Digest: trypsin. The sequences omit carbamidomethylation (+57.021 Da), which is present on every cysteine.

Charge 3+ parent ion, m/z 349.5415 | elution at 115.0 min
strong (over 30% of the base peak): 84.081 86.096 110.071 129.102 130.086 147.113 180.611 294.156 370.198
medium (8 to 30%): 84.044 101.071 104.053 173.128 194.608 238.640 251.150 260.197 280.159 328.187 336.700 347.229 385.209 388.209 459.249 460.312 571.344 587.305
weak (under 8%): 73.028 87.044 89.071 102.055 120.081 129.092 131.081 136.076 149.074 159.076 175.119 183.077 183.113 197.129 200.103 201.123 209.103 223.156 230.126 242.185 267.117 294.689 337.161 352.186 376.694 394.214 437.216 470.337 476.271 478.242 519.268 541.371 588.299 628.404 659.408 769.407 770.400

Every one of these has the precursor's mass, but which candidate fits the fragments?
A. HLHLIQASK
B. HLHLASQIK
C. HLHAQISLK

Answer: C
Looking at matched b and y ions, we get 5 for A, 7 for B and 14 for C.

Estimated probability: 99%
Annotation:
86.096  imm. L/I
84.081  imm. K-NH3
110.071  imm. H
129.102  y1-H2O
130.086  y1-NH3
147.113  y1
370.198  b3-H2O
294.156  b5^2
251.150  b2
101.071  imm. Q
194.608  b3^2
388.209  b3
84.044  imm. Q-NH3
385.209  b7-H2O^2
587.305  b5
347.229  y3
260.197  y2
571.344  y5-NH3
459.249  b4
173.128  internal IS-CO
460.312  y4
223.156  a2
209.103  internal HA
201.123  internal IS
337.161  internal HAQ
394.214  b7^2
230.126  b4^2
659.408  y6
769.407  b7-H2O
183.113  internal IS-H2O
200.103  internal AQ
294.689  y5^2
242.185  y2-H2O
770.400  b7-NH3